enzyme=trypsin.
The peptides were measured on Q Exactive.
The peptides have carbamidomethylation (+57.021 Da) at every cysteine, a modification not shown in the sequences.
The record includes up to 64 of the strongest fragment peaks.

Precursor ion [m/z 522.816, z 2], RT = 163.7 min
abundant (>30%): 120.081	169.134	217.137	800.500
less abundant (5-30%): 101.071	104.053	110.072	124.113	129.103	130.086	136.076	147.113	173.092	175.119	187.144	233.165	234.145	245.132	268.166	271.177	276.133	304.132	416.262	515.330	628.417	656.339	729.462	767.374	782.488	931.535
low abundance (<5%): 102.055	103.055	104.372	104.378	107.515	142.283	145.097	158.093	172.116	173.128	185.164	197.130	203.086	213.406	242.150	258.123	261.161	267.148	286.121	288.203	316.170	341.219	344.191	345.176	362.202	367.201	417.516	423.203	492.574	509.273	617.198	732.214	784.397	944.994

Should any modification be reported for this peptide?
The answer is no.

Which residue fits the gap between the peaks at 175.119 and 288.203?
gap=113.084; residue=leucine or isoleucine (L/I); residue mass=113.084

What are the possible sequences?
LMATLVGALR [confident, 99%]

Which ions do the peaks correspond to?
mz,ion
175.119,y1
288.203,y2
416.262,y4
515.330,y5
628.417,y6
729.462,y7
800.500,y8
931.535,y9
245.132,b2
316.170,b3
158.093,y1-NH3
271.177,y2-NH3
782.488,y8-H2O
217.137,a2
242.150,internal-GAL
286.121,internal-MAT-H2O
304.132,internal-MAT
341.219,internal-LVGA
104.053,Imm-M
Probable second peptide in the scan: FLQFFQSK, charge 2, m/z 522.78; its peaks: y1 147.113, y2 234.145, b2 261.161, y3 362.202, y4 509.273, y5 656.339, y6 784.397